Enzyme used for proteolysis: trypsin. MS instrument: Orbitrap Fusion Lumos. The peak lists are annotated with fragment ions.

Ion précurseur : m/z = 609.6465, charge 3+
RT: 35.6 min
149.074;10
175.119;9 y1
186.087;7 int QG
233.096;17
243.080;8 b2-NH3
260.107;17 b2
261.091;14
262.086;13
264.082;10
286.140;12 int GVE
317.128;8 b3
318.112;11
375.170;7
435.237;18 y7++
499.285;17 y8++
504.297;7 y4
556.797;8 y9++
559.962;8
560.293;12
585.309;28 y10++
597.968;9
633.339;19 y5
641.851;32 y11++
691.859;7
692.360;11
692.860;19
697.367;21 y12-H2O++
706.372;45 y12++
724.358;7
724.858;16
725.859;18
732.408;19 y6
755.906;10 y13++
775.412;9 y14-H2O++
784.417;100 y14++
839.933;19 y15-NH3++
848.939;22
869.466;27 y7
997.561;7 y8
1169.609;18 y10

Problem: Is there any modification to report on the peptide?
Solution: None to report.

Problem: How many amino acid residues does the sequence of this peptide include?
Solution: Number of residues: 16.

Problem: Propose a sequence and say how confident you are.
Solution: MQGVEIGDKHVEVMVR
Match probability: 0.99

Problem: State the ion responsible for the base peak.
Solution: The peak at m/z 784.417 is the ion y14++, which here means the last 14 residues (GVEIGDKHVEVMVR), charge 2+.